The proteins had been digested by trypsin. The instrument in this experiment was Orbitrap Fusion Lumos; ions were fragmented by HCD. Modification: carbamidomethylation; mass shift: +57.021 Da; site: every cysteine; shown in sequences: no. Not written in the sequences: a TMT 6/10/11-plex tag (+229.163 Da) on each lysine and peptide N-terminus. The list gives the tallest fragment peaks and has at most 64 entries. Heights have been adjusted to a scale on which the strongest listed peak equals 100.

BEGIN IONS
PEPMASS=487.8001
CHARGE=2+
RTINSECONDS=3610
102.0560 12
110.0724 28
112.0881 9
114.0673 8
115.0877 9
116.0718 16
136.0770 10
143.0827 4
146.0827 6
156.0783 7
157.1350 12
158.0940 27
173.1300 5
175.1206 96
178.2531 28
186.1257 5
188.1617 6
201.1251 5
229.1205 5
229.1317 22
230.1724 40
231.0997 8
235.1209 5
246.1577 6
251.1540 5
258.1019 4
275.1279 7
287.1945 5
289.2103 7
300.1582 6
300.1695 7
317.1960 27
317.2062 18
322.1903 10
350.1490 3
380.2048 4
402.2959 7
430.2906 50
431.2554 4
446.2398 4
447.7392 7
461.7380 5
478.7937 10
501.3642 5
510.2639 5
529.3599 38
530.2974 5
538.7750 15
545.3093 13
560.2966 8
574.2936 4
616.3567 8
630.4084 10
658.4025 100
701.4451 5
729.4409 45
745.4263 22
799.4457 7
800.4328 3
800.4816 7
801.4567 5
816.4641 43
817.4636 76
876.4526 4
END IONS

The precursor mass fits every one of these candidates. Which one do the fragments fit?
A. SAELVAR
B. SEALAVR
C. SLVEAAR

SLVEAAR, candidate C.

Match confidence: almost certain, 99%
Fragment annotation:
b4: 658.40
y1: 175.12
b2: 430.29
b5: 729.44
intact tag: 230.17
b3: 529.36
y1-NH3: 158.09
y3: 317.20
y2-NH3: 229.13
b1: 317.21
y5: 545.31
immonium E: 102.06
a4: 630.41
parent-H2O++: 478.79
int(AA-CO): 115.09
immonium R-NH3: 112.09
b6: 800.48
a2: 402.30
y3-NH3: 300.17
a1: 289.21
int(VEA): 300.16
y2: 246.16
int(VE): 229.12
int(VE-CO): 201.13
a3: 501.36
a5: 701.45
int(AA): 143.08
y4: 446.24